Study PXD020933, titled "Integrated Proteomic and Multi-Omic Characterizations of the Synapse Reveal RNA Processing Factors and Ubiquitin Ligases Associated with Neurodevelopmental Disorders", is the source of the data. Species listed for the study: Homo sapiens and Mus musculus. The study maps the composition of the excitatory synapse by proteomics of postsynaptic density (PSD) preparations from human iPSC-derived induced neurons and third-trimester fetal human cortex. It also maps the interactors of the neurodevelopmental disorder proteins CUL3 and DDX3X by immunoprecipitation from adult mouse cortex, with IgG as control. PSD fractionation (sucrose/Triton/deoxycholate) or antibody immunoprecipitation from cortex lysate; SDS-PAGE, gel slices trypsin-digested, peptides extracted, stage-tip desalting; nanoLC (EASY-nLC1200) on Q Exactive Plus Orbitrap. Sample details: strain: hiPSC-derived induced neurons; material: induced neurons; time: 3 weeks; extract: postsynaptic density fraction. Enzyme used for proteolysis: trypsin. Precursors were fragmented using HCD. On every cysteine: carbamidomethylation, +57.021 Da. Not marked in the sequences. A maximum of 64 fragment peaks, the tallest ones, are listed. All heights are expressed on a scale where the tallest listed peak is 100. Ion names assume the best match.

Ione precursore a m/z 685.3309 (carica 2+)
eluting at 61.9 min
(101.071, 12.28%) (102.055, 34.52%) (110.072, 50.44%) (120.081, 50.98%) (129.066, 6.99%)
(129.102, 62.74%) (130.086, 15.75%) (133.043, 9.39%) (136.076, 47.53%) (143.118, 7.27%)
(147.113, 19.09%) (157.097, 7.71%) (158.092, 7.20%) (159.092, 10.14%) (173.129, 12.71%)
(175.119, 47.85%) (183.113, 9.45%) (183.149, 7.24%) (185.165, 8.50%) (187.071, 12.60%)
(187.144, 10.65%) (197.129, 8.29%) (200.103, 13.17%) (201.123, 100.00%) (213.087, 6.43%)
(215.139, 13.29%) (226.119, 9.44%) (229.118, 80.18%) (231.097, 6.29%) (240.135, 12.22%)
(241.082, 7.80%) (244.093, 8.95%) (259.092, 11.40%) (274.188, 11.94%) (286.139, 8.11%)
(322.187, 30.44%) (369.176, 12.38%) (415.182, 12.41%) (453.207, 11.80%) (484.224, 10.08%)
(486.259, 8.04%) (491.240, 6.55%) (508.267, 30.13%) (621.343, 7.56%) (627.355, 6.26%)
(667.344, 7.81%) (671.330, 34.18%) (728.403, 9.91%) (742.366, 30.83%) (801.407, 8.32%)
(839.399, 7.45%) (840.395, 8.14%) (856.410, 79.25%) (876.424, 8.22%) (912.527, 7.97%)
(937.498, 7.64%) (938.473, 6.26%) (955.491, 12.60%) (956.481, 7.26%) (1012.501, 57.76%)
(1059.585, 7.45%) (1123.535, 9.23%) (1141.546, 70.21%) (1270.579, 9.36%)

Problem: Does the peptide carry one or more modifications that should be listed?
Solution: Negative.

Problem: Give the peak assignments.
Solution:
  175.12 y_1
  322.19 y_2
  508.27 y_3
  671.33 y_4
  742.37 y_5
  856.41 y_6
  1012.50 y_8
  1141.55 y_9
  1270.58 y_10
  229.12 b_2
  415.18 b_4
  158.09 y_1-NH3
  491.24 y_3-NH3
  1123.54 y_9-H2O
  201.12 a_2
  129.10 internal-GV-CO
  157.10 internal-GV
  187.07 internal-EG
  231.10 internal-EE-CO
  241.08 internal-EE-H2O
  259.09 internal-EE
  286.14 internal-EGV
  102.06 imm(E)
  120.08 imm(F)
  136.08 imm(Y)
  159.09 imm(W)

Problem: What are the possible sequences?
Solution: VEEGVNAYWFR
Posterior probability: 99%

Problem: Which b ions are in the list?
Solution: b2 and b4.

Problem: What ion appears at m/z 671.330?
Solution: The ion observed at m/z 671.330 is y_4. It represents the last 4 residues (YWFR), charge 1+.

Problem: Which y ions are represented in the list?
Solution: y1, y2, y3, y4, y5, y6, y8, y9 and y10.